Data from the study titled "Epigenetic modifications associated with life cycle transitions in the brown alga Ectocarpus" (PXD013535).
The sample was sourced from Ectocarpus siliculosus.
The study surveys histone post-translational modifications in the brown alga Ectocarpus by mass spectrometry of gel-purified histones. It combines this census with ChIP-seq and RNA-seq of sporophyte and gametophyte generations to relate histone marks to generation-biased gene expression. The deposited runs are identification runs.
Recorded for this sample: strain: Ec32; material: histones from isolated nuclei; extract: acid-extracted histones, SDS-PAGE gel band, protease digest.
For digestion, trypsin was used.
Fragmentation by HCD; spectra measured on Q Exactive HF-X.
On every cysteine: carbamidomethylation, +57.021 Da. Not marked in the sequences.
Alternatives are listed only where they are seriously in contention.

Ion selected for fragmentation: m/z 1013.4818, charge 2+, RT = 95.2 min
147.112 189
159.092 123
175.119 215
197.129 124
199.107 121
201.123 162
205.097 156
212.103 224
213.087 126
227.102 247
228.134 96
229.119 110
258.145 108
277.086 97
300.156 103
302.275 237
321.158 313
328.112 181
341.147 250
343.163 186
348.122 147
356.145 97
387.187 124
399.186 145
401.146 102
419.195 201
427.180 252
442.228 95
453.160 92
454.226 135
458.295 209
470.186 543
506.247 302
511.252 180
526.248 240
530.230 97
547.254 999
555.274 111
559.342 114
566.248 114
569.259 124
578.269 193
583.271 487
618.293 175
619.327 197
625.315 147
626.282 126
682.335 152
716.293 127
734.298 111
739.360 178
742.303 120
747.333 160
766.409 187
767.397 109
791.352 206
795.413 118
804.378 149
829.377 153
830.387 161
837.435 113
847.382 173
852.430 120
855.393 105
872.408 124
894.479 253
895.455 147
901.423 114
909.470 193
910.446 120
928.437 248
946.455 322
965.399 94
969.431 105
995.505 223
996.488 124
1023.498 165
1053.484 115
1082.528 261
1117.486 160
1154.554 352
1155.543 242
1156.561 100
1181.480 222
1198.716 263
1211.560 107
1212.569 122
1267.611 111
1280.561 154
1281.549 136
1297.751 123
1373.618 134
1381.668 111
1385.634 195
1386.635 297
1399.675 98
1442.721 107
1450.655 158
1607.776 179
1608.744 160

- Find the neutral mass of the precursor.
  2024.949 Da, where the mass equals 2 times (m/z − 1.00728).

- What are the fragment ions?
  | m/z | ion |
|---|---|
| 1154.554 | y10 |
| 419.195 | b4 |
| 909.470 | y8 |
| 147.112 | y1 |
| 511.252 | y4 |
| 1607.776 | y14 |
| 739.360 | y6 |
| 1023.498 | y9 |
| 1117.486 | b10 |
| 205.097 | b2 |
| 682.335 | y12-18(2+) |
| 804.378 | y14(2+) |
| 625.315 | y11-18(2+) |
| 626.282 | y5 |
| 569.259 | y10-17(2+) |
| 872.408 | b8 |
| 742.303 | b7-17 |
| 852.430 | y7 |
| 1381.668 | y12 |
| 1267.611 | y11 |
| 855.393 | b8-17 |

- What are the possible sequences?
  FGVDPENIMNGILDSNYK
Certainty: very high